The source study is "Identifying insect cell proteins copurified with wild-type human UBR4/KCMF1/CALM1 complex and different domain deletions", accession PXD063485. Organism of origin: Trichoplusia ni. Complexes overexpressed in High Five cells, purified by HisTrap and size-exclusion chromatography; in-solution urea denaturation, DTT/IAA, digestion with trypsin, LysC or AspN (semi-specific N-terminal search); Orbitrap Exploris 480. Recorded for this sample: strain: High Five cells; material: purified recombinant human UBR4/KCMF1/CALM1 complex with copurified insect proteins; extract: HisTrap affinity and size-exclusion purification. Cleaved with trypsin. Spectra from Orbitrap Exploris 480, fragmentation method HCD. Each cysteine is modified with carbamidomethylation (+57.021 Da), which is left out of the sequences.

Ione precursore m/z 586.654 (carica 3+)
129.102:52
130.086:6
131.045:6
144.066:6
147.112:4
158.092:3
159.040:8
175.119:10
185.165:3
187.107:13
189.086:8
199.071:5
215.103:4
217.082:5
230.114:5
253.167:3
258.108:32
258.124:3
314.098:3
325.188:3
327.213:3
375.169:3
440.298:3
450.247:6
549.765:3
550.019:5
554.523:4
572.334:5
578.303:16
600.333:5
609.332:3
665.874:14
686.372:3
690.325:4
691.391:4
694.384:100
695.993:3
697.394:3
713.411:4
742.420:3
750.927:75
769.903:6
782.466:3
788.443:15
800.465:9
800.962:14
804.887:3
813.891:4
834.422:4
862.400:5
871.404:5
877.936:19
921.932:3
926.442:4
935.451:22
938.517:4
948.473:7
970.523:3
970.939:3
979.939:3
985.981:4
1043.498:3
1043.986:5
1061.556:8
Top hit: [Carbamyl]-DVIGLRICPLQFQR [90%]
Elemental formula: C77H128N24O21S
Calculated monoisotopic mass: 1756.9407 Da
Intensity explained: 58%
Cleavages seen: 12 of 13
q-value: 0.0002
Organism: Trichoplusia ni
Stretches of unproven order: F12-Q13
Explained peaks:
131.045,a(1)
158.092,y(1)-NH3
159.040,b(1)
175.119,y(1)
230.114,a(2)
258.108,b(2)
327.213,internal GLR
440.298,internal IGLR
450.247,y(3)
578.303,y(4)
609.332,y(9)^2
665.874,y(10)^2
691.391,y(5)
694.384,y(11)^2
697.394,b(6)
742.420,y(12)-NH3^2
750.927,y(12)^2
788.443,y(6)
800.465,y(13)^2
800.962,y(13)^2 isotope
948.473,y(7)
970.523,b(8)
1061.556,y(8)